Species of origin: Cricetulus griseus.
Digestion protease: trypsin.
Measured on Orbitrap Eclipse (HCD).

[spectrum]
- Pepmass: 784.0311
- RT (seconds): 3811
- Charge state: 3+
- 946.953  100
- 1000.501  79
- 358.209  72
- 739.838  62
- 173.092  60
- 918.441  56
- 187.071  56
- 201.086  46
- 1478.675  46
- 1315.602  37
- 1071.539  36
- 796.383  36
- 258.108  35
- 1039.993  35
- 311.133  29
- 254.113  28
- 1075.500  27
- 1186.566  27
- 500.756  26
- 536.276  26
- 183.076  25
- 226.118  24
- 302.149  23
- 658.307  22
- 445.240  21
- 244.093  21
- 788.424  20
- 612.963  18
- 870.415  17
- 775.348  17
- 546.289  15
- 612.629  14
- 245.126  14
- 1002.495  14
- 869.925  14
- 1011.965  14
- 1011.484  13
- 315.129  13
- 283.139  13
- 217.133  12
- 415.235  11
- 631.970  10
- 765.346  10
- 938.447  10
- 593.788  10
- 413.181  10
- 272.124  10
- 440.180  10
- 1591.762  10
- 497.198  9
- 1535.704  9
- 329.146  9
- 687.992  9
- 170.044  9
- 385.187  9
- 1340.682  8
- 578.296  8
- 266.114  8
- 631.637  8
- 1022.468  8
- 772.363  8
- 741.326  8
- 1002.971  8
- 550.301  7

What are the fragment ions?
358.209: y4; 445.240: y5; 546.289: y6; 788.424: y8; 1000.501: y10; 500.756: y10²⁺; 1071.539: y11; 536.276: y11²⁺; 1186.566: y12; 593.788: y12²⁺; 1315.602: y13; 658.307: y13²⁺; 1478.675: y14; 739.838: y14²⁺; 1591.762: y15; 796.383: y15²⁺; 869.925: y16²⁺; 918.441: y17²⁺; 946.953: y18²⁺; 1011.484: y19²⁺; 1039.993: y20²⁺; 1075.500: y21²⁺; 201.086: b2; 272.124: b3; 329.146: b4; 938.447: y18-NH3²⁺; 1002.971: y19-NH3²⁺; 183.076: b2-H2O; 254.113: b3-H2O; 311.133: b4-H2O; 440.180: b5-H2O; 497.198: b6-H2O; 741.326: b8-H2O; 173.092: a2; 187.071: int GE; 217.133: int PF-CO; 244.093: int GEG; 245.126: int PF; 258.108: int AGE; 302.149: int GPF; 315.129: int AGEG; 415.235: int GPFL; 765.346: int PFLYED

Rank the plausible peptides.
EAAGEGPFLYEDAPDNKTSPGGK
Assignment confidence: secure, 99%

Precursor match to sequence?
By calculation the m/z is 784.0326, which means an error of -2.0 ppm.

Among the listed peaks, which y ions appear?
y4, y5, y6, y8, y10, y11, y12, y13, y14, y15, y16, y17, y18, y19, y20 and y21.

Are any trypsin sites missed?
Yes: after K17 (1 in all).